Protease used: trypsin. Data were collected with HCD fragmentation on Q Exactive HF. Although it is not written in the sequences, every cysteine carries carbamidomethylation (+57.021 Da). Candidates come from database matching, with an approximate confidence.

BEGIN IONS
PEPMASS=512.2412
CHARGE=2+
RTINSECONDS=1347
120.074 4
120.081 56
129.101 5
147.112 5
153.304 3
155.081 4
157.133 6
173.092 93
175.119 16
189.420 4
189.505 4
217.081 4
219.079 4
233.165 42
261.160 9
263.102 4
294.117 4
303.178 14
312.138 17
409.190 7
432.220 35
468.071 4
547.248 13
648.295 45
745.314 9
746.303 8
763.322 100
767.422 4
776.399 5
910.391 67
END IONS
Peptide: IFDTDEGAR
Est. probability: 99%
Modifications: none
Formula: C43H66N12O17
Precursor error: +0.9 ppm
Matched intensity: 71%
Bonds covered: 7 of 8
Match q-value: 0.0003
What each peak is: 175.119 y1; 303.178 y3; 432.220 y4; 547.248 y5; 648.295 y6; 763.322 y7; 910.391 y8; 261.160 b2; 745.314 y7-18; 746.303 y7-17; 233.165 a2; 217.081 int(DT); 263.102 int(FD); 120.081 immonium F